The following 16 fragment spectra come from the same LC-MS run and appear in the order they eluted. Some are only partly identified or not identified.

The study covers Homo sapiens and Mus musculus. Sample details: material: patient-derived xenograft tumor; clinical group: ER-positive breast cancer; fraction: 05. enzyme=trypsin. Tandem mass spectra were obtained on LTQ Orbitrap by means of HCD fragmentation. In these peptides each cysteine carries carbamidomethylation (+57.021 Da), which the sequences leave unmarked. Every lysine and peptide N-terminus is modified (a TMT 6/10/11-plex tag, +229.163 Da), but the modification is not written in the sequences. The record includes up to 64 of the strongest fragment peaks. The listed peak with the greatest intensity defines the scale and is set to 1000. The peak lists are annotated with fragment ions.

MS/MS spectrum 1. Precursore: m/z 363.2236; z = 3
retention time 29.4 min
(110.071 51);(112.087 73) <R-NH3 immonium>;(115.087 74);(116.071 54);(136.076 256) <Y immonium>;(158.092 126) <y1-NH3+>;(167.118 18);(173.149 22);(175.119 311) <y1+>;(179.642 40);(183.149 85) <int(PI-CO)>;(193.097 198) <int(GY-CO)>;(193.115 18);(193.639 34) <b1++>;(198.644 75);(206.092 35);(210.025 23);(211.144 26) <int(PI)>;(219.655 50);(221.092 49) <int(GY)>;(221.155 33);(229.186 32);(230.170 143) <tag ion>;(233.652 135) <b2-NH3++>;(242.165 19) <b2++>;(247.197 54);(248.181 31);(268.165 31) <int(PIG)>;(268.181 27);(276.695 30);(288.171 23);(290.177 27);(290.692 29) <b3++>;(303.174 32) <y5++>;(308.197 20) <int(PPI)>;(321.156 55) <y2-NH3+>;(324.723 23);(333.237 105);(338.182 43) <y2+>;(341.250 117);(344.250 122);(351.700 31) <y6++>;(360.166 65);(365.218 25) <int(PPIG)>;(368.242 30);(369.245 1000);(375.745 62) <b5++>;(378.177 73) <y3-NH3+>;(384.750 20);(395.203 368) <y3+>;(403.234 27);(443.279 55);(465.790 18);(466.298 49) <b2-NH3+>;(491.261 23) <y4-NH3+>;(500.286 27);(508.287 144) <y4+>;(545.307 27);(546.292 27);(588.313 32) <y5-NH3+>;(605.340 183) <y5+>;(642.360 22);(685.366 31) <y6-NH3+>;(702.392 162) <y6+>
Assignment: RPPIGYR [firm]
Elemental formula: C47[13C]4H83N14[15N]O11
Bonds covered: 6 of 6
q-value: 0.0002
Order not shown by the fragments: none

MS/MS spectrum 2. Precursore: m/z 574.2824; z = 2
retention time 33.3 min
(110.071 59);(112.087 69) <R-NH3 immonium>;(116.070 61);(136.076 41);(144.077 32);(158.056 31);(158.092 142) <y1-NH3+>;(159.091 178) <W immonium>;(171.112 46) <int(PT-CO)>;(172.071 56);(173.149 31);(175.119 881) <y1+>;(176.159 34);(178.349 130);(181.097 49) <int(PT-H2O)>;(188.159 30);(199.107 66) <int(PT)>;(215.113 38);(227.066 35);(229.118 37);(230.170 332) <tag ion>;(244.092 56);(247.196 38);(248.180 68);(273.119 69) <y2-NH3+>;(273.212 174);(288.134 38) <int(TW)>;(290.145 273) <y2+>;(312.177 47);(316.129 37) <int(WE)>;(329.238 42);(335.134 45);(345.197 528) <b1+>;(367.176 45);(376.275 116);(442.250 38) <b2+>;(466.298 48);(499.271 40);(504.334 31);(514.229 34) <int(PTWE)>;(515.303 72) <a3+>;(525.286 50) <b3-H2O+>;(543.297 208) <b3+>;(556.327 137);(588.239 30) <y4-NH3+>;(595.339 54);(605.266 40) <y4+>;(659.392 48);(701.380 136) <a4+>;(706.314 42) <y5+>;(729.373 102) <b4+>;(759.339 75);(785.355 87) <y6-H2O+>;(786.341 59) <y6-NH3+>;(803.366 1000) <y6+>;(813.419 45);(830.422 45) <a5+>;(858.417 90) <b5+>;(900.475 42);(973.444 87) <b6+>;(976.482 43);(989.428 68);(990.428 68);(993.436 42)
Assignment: DPTWEDR [firm]
Elemental formula: C47[13C]4H75N12[15N]O17
Bonds covered: 6 of 6
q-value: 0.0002
Order not shown by the fragments: none

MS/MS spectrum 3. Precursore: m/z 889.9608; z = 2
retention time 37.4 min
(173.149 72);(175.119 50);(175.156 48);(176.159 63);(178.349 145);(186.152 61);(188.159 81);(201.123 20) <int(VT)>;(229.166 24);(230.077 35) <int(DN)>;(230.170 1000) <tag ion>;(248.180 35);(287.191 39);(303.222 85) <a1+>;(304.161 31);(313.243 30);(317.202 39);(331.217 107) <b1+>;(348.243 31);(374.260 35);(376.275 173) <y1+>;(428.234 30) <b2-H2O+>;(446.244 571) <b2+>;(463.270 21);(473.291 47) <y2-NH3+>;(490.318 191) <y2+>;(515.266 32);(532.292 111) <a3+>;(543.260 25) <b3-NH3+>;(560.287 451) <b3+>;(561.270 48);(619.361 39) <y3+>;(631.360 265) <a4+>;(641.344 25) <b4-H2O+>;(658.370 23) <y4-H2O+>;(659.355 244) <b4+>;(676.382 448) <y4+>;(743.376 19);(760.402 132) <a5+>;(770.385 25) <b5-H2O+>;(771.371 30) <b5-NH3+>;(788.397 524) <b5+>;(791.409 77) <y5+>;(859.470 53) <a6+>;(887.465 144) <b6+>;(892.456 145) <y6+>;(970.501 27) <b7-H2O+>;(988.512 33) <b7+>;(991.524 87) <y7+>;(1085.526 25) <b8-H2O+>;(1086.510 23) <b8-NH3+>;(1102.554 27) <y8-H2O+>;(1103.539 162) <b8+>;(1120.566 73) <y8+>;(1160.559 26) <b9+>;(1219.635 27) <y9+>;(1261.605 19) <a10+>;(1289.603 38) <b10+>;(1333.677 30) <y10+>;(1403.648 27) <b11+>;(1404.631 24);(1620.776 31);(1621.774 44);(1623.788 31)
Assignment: TDNVEVTDGENK [firm]
Elemental formula: C68[13C]8H125N17[15N]2O29
Bonds covered: 11 of 11
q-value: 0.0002
Order not shown by the fragments: none

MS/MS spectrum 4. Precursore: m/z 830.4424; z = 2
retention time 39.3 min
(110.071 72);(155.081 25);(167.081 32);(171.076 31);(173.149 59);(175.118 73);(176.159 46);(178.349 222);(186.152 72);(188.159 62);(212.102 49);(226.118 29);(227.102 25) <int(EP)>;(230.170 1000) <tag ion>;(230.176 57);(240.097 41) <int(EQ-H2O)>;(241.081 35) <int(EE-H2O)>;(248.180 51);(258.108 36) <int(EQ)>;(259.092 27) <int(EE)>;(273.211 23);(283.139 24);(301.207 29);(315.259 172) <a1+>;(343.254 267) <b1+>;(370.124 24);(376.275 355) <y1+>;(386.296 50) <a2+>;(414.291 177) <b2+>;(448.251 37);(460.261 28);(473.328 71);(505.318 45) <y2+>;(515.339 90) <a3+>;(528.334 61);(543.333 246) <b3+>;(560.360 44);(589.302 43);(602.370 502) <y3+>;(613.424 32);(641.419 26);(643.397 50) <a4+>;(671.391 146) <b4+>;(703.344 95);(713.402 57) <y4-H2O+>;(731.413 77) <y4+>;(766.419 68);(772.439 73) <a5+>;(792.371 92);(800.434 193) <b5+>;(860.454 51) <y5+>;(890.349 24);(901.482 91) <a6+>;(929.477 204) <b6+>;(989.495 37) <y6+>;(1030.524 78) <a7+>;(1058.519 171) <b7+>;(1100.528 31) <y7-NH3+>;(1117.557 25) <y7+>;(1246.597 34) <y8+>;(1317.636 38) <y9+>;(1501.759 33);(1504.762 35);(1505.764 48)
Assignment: LAEQEEEPEK [firm]
Elemental formula: C66[13C]8H120N14[15N]2O26
Bonds covered: 9 of 9
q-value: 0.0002
Order not shown by the fragments: none

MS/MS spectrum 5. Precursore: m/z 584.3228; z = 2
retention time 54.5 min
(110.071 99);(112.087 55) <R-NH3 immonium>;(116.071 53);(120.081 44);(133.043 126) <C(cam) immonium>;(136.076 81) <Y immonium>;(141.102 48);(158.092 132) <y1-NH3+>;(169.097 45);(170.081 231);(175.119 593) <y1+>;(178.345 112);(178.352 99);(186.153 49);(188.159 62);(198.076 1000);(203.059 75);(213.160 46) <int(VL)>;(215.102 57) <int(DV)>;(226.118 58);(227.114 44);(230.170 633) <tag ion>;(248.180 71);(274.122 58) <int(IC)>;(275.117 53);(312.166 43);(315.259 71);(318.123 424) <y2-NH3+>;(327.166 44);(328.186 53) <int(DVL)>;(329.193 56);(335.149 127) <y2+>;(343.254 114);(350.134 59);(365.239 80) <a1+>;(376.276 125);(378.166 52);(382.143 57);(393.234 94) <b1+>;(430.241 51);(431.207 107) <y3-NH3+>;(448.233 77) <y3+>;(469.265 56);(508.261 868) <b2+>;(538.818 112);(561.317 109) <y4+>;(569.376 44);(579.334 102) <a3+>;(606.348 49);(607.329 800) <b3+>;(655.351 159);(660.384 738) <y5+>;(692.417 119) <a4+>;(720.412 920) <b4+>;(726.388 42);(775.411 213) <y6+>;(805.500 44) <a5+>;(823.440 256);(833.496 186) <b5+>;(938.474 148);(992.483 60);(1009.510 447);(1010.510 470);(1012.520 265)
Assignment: YDVLICR [firm]
Elemental formula: C49[13C]4H87N12[15N]O14S
Bonds covered: 6 of 6
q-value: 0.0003
Order not shown by the fragments: none

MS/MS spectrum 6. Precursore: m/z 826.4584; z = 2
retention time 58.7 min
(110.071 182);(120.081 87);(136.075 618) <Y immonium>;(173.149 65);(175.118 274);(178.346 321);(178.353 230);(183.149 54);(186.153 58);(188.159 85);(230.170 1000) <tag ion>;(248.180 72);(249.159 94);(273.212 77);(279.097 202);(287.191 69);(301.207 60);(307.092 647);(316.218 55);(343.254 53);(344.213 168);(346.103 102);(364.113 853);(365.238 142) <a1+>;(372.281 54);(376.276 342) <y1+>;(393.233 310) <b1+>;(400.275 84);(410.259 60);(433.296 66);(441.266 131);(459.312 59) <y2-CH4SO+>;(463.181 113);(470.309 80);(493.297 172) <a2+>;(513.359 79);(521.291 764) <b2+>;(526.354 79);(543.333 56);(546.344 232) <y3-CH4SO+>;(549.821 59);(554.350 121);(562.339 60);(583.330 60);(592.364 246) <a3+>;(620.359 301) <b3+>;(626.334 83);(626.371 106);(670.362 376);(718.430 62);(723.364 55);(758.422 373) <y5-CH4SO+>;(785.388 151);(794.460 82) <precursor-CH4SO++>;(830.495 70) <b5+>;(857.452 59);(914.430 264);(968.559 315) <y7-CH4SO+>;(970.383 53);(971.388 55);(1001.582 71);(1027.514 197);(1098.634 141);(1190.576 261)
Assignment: YQVPLPDSM(ox)K [firm]
Elemental formula: C69[13C]8H124N14[15N]2O21S
Bonds covered: 5 of 9
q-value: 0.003
Order not shown by the fragments: P4-L5, P6-M9

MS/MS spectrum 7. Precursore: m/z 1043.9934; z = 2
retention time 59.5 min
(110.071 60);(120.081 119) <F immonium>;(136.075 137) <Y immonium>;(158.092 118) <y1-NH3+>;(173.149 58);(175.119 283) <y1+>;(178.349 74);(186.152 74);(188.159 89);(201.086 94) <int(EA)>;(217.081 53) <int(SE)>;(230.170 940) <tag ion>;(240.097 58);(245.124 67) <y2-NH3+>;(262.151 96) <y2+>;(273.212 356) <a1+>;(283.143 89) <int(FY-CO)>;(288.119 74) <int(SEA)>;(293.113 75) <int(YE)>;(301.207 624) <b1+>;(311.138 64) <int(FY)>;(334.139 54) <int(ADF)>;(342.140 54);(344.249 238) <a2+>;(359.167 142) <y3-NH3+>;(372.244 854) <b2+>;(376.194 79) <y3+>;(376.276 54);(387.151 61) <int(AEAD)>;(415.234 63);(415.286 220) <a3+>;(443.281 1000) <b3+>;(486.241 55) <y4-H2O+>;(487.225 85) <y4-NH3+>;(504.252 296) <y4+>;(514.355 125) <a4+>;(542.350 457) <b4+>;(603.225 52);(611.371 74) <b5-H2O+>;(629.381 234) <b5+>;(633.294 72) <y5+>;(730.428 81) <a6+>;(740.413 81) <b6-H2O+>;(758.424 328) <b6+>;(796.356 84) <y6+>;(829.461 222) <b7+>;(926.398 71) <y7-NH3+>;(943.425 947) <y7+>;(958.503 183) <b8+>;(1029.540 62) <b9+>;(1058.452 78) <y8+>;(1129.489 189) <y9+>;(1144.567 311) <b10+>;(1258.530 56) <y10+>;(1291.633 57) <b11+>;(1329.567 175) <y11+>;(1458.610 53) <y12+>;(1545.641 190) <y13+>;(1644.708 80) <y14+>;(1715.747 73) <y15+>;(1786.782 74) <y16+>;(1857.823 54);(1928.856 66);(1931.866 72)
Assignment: AAAVSEAEADFYEQNSR [firm]
Elemental formula: C86[13C]4H136N23[15N]O33
Bonds covered: 16 of 16
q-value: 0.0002
Order not shown by the fragments: none

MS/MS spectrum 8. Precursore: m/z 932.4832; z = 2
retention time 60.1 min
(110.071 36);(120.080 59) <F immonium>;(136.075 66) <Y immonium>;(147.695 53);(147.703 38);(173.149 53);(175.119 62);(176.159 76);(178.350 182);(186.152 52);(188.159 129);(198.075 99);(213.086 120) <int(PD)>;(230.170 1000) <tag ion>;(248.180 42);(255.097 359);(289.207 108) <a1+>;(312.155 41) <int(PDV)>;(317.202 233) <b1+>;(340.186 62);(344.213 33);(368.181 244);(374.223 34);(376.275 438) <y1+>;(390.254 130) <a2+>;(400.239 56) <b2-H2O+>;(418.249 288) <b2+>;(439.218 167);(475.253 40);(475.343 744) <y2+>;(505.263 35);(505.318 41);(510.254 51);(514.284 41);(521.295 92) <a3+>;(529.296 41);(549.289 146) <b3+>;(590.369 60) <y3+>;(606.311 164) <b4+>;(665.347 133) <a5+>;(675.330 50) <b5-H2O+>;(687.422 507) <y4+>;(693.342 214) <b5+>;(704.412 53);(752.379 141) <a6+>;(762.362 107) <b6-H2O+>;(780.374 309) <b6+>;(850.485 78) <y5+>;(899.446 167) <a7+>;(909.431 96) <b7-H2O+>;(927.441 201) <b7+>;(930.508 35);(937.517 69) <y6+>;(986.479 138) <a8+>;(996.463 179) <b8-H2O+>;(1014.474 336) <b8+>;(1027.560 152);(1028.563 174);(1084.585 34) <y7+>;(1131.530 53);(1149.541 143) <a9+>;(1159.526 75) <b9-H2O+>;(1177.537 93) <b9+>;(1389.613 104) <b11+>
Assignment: STMGSSFSYPDVK [firm]
Elemental formula: C77[13C]8H132N16[15N]2O26S
Bonds covered: 12 of 12
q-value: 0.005
Order not shown by the fragments: none

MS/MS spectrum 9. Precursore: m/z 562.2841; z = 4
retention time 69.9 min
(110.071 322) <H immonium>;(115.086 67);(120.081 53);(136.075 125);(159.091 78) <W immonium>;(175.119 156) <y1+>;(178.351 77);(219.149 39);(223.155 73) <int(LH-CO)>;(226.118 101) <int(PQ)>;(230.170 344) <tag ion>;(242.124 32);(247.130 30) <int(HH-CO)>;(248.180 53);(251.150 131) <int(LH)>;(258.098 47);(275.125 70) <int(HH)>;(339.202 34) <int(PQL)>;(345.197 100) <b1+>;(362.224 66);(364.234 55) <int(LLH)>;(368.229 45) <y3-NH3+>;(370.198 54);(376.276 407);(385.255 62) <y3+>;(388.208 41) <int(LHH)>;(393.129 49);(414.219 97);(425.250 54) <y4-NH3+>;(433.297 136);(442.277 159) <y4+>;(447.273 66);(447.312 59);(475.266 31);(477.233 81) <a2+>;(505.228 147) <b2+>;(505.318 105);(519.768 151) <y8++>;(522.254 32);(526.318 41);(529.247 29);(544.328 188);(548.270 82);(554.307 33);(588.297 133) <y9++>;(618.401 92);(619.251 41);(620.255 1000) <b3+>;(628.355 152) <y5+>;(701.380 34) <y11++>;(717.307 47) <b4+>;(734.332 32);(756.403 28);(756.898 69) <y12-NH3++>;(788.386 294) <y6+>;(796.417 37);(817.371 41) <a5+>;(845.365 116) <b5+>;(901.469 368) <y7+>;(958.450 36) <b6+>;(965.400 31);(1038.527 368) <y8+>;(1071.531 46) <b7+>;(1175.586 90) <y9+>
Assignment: DCDPQLLHHLCWGPLR [firm]
Elemental formula: C96[13C]4H153N28[15N]O26S2
Bonds covered: 14 of 15
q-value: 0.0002
Order not shown by the fragments: P14-L15

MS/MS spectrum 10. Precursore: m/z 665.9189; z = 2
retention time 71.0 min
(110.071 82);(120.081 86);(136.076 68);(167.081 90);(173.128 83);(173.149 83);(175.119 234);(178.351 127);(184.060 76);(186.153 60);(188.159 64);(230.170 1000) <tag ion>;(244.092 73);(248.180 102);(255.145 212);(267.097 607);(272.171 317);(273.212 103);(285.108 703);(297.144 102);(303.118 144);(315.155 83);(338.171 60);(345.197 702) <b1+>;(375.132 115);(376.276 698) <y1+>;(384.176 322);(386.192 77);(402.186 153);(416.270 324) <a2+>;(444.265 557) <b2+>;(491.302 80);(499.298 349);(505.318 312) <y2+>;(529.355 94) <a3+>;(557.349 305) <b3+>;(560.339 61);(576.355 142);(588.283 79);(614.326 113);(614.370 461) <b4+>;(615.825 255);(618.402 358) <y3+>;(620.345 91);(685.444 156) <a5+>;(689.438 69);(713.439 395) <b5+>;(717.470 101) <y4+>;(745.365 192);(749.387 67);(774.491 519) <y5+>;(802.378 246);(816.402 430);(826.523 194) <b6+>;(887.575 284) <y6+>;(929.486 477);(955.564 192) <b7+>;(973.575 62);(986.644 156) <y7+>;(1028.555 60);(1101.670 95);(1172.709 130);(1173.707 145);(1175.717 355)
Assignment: DVIGVLEK [firm]
Elemental formula: C55[13C]8H109N11[15N]2O17
Bonds covered: 7 of 7
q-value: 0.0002
Order not shown by the fragments: none

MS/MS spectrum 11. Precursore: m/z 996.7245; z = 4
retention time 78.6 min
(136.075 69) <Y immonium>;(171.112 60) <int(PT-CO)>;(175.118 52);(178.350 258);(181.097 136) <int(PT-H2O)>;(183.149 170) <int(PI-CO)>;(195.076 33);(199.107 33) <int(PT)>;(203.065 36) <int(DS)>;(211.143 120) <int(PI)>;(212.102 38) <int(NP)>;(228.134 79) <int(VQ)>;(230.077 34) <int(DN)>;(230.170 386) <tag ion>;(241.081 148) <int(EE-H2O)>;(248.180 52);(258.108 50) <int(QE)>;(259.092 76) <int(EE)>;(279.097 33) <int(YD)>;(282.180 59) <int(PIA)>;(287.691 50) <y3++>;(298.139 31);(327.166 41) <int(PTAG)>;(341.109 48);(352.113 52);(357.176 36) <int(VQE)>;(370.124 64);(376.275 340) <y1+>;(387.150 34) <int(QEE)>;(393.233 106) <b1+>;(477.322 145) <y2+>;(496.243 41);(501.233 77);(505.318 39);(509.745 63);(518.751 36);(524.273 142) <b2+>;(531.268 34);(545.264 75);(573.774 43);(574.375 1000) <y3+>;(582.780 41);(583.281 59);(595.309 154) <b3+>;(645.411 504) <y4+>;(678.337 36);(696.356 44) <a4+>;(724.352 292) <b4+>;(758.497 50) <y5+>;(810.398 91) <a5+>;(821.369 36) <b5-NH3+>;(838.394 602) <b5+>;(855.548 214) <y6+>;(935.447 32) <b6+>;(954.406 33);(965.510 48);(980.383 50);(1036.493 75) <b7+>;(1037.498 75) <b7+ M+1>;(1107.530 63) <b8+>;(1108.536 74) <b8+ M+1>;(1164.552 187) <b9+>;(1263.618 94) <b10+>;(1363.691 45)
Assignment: YMAENPTAGVVQEEEEDNLEYDSDGNPIAPTK [firm]
Elemental formula: C165[13C]8H265N39[15N]2O64S
Bonds covered: 16 of 31
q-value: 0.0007
Order not shown by the fragments: V11-N26

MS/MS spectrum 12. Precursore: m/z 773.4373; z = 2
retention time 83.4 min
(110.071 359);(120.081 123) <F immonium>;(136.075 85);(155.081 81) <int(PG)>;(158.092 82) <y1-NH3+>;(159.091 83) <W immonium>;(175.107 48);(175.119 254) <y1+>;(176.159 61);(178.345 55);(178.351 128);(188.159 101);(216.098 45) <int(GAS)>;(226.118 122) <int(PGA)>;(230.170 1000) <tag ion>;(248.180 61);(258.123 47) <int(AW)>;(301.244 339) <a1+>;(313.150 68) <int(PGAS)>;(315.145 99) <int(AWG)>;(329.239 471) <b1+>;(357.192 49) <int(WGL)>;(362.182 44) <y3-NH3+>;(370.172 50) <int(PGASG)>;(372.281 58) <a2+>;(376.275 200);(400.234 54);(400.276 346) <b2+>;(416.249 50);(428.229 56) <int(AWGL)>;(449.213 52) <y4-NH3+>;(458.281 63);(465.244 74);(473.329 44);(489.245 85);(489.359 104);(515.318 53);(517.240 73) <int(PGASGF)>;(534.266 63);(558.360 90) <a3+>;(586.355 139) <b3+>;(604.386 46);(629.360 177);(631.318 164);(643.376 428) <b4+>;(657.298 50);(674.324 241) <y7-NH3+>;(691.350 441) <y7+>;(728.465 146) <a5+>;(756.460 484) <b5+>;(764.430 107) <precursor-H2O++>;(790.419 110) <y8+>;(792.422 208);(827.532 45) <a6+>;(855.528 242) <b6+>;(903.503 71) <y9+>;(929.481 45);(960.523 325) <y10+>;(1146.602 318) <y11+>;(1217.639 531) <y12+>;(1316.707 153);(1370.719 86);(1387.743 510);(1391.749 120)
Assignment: VAWGLVPGASGFR [firm]
Elemental formula: C70[13C]4H113N18[15N]O17
Bonds covered: 7 of 12
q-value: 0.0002
Order not shown by the fragments: P7-F12

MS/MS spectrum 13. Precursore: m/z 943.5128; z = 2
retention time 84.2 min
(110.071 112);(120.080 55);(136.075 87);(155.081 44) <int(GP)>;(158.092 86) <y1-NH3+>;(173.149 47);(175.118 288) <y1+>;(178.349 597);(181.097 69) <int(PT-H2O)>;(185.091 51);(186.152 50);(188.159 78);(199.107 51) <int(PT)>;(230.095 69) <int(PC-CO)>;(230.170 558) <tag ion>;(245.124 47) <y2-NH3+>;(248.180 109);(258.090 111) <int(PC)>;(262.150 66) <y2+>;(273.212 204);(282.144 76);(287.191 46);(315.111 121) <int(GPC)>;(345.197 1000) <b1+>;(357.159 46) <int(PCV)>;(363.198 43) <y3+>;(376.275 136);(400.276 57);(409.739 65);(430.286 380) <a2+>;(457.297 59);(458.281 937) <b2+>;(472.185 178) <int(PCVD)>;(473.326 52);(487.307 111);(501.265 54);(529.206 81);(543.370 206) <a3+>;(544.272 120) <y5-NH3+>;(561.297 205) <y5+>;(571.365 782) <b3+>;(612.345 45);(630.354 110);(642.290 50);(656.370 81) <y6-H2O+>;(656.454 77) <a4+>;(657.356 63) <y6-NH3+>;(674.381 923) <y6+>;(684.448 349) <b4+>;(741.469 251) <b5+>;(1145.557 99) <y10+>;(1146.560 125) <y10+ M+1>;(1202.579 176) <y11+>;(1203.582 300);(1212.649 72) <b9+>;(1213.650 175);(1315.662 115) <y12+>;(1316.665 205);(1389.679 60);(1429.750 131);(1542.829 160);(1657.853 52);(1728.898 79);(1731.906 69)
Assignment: DLLLGPCVDLPTTSR [firm]
Elemental formula: C79[13C]4H141N20[15N]O26S
Bonds covered: 10 of 14
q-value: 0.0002
Order not shown by the fragments: P6-D9, P11-T12

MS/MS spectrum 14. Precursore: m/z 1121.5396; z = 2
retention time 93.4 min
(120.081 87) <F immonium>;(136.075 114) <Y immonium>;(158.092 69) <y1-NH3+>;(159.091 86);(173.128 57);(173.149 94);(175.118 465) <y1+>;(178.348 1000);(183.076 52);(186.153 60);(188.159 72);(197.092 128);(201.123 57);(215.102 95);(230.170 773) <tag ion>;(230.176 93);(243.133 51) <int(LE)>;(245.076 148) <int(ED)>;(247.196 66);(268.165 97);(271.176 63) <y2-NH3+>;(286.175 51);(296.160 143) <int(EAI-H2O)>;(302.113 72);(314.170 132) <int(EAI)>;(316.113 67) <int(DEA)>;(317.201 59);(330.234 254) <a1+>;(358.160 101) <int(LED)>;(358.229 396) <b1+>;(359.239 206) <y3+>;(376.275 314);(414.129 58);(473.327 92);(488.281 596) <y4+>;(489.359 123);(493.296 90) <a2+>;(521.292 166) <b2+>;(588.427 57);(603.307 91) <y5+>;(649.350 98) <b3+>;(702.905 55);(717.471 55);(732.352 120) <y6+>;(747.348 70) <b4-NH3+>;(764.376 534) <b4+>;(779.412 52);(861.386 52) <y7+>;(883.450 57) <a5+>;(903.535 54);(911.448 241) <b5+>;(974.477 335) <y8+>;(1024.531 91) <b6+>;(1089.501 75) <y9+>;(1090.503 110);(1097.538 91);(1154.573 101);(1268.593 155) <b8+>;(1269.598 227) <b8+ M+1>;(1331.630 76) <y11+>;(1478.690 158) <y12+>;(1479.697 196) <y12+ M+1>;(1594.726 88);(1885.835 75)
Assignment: QYQDFLEDLEEDEAIR [firm]
Elemental formula: C95[13C]4H149N22[15N]O36
Bonds covered: 14 of 15
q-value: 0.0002
Order not shown by the fragments: A14-I15

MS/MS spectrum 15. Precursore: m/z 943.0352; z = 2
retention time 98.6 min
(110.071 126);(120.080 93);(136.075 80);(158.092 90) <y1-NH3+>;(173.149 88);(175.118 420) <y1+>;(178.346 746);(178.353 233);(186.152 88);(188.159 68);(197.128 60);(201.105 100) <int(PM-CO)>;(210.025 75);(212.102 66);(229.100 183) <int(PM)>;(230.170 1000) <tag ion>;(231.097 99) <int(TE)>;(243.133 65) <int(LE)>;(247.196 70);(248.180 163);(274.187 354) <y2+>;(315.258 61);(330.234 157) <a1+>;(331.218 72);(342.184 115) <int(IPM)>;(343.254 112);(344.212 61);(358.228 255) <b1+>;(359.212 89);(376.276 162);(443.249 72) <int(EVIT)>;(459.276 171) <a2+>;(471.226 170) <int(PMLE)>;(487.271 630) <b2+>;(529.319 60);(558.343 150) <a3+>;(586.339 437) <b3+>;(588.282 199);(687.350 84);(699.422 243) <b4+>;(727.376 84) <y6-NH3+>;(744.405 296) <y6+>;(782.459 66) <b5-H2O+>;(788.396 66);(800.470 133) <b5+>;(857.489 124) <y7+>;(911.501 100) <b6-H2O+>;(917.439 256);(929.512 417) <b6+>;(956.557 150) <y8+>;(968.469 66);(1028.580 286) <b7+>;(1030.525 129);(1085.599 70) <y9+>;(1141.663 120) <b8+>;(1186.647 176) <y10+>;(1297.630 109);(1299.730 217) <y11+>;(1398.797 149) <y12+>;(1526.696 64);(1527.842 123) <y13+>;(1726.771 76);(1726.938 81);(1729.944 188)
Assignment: QEVITEVIPMLEVR [fair]; else QEVLTEVIPMLEVR [speculative]

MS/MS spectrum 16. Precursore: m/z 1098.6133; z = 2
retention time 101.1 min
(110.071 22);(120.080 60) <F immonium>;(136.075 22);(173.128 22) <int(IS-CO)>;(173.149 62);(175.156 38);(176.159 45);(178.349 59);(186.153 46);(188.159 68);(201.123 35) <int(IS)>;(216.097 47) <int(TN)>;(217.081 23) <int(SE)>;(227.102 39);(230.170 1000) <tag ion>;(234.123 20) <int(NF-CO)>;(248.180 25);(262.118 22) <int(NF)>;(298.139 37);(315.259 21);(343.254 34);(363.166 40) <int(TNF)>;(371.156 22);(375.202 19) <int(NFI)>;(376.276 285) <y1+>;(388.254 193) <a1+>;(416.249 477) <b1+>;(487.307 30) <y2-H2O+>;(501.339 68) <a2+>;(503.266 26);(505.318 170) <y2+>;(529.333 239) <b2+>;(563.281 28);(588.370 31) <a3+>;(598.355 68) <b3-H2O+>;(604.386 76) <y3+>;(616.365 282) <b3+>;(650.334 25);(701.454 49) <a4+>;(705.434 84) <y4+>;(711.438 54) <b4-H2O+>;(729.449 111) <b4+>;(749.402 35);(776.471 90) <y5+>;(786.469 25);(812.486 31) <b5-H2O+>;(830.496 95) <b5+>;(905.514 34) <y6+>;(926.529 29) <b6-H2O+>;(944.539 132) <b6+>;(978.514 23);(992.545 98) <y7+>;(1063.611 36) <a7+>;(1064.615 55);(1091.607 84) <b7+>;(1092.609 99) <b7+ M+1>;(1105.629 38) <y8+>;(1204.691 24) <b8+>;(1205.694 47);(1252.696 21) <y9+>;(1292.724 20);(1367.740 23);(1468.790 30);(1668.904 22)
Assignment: WISLTNFISEATVEK [firm]
Elemental formula: C96[13C]8H164N20[15N]2O29
Bonds covered: 14 of 14
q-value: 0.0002
Order not shown by the fragments: none